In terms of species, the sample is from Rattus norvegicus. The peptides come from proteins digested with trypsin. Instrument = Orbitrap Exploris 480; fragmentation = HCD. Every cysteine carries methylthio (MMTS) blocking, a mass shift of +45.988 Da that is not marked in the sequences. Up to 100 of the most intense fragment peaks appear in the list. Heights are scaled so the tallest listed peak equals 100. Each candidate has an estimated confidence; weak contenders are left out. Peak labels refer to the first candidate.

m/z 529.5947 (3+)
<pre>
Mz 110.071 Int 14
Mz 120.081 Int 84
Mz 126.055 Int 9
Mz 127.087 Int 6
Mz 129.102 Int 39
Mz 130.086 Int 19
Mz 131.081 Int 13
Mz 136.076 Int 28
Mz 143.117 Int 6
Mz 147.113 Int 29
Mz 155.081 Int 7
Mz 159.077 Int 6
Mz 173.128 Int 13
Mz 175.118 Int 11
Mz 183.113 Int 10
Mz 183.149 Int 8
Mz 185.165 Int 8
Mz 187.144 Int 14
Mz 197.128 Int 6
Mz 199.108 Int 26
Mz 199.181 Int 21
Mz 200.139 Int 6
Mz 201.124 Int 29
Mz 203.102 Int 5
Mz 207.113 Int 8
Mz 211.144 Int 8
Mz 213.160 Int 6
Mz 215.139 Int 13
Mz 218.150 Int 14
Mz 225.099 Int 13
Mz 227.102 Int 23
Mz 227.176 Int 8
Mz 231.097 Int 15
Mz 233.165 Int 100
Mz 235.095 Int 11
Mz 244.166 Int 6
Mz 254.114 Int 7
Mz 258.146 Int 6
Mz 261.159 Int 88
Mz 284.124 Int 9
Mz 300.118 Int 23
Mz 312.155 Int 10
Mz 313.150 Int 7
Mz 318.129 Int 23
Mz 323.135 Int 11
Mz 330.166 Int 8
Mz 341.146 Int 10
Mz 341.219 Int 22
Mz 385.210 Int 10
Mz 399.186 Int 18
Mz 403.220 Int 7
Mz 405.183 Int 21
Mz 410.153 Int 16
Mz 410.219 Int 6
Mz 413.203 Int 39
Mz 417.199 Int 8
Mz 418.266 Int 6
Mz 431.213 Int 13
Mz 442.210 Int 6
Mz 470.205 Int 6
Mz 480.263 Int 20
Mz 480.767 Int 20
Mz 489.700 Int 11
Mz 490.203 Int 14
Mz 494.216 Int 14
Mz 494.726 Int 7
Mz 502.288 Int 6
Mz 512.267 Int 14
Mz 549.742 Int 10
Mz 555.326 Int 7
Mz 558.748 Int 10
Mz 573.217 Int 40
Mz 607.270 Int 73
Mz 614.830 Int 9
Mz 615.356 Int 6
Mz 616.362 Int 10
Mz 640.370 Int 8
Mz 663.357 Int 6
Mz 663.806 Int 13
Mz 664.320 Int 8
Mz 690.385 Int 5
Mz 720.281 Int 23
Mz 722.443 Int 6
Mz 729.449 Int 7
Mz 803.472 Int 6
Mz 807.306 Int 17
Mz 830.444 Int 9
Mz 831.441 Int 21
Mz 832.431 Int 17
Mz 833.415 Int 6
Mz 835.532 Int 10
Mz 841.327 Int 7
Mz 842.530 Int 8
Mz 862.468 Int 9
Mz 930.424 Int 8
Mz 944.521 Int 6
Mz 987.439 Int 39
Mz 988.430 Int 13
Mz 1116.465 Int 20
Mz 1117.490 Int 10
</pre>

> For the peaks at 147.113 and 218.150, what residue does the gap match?
A difference of 71.037 is observed; it matches alanine (A), residue mass 71.037.

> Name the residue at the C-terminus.
Lysine, written K.

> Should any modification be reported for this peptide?
No, nothing to report.

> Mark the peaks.
- y1, 147.113
- y2, 218.150
- y4, 418.266
- y5, 555.326
- y8, 930.424
- y9, 987.439
- y9²⁺, 494.216
- y10, 1116.465
- y10²⁺, 558.748
- y11²⁺, 607.270
- y11³⁺, 405.183
- y12²⁺, 663.806
- b2, 261.159
- y1-H2O, 129.102
- y1-NH3, 130.086
- y2-H2O, 200.139
- y2-NH3, 201.124
- y10-H2O²⁺, 549.742
- a2, 233.165
- internal-PEG, 284.124
- imm. H, 110.071
- imm. F, 120.081

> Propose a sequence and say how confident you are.
LFLPEGPCEHTVAK
ID confidence: 99%